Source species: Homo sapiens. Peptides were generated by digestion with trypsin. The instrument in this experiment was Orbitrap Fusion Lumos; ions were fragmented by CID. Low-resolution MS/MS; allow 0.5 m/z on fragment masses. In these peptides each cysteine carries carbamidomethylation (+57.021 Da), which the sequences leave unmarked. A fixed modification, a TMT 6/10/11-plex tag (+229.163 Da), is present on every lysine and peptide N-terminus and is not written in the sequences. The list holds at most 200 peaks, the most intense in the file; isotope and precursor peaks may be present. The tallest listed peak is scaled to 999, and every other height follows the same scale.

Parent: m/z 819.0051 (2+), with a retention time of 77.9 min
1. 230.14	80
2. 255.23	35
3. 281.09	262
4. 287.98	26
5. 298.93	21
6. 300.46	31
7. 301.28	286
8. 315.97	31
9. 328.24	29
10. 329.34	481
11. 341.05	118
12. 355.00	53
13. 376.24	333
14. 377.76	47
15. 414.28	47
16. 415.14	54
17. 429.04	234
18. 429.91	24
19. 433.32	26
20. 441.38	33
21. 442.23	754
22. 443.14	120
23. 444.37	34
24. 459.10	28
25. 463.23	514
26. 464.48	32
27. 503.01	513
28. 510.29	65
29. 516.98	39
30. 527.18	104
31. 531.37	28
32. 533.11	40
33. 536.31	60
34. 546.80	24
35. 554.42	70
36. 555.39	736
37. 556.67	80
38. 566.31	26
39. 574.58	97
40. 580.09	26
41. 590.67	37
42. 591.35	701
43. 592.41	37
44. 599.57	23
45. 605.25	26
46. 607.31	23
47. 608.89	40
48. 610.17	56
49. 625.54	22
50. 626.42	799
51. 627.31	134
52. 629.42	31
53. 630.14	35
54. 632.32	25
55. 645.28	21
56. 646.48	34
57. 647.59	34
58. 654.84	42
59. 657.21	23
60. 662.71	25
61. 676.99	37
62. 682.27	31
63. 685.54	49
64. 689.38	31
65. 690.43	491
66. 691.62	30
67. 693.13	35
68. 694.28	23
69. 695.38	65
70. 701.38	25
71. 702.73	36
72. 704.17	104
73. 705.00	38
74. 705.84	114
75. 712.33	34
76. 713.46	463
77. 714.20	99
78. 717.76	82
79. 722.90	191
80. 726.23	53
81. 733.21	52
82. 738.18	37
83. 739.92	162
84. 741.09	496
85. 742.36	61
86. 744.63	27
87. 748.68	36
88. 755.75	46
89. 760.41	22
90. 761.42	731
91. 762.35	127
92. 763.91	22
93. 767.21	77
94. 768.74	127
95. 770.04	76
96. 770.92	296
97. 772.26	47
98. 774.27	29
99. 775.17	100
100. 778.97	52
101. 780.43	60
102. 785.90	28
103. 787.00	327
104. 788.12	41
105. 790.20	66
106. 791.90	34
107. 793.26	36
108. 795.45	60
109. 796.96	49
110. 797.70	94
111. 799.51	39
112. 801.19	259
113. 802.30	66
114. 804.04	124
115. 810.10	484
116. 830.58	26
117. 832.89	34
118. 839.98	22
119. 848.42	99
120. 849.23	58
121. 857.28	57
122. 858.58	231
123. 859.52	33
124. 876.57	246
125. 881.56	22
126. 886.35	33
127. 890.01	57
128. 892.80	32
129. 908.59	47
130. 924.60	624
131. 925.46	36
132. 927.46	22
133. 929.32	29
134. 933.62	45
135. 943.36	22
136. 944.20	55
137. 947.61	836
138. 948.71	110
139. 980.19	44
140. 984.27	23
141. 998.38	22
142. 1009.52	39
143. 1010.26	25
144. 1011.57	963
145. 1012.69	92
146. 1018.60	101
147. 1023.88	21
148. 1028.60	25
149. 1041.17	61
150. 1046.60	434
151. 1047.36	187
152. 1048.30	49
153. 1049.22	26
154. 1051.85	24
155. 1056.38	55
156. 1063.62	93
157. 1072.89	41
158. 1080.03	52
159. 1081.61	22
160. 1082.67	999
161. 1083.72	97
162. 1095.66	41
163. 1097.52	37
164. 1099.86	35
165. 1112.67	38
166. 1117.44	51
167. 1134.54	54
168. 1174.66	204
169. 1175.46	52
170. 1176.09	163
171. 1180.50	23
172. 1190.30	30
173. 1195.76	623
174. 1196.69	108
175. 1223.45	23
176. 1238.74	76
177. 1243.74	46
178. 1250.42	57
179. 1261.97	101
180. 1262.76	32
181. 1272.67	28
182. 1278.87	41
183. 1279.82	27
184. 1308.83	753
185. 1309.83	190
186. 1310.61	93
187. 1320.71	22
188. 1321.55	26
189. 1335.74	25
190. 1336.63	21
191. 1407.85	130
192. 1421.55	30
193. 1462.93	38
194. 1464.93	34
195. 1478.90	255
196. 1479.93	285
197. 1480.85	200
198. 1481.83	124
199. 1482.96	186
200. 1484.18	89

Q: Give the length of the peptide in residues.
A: Length: 11 residues.

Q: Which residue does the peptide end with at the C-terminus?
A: Residue: lysine (K).

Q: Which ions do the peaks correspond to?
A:
mz,ion
301.28,a(1)
329.34,b(1)
376.24,y(1)
414.28,a(2)
442.23,b(2)
443.14,b(2) isotope
463.23,y(2)
555.39,b(3)
591.35,y(3)
592.41,y(3) isotope
626.42,b(4)
627.31,b(4) isotope
690.43,y(4)
691.62,y(4) isotope
713.46,b(5)
761.42,y(5)
762.35,y(5) isotope
810.10,precursor-H2O^2+
858.58,b(6)-H2O
859.52,b(6)-H2O isotope
876.57,b(6)
924.60,y(6)
925.46,y(6) isotope
947.61,b(7)
948.71,b(7) isotope
1011.57,y(7)
1012.69,y(7) isotope
1018.60,a(8)
1028.60,b(8)-H2O
1046.60,b(8)
1082.67,y(8)
1083.72,y(8) isotope
1174.66,b(9)
1175.46,b(9) isotope
1195.76,y(9)
1196.69,y(9) isotope
1243.74,b(10)-H2O
1308.83,y(10)
1309.83,y(10) isotope

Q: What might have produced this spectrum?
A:
  VLLASYAVQSK 0.99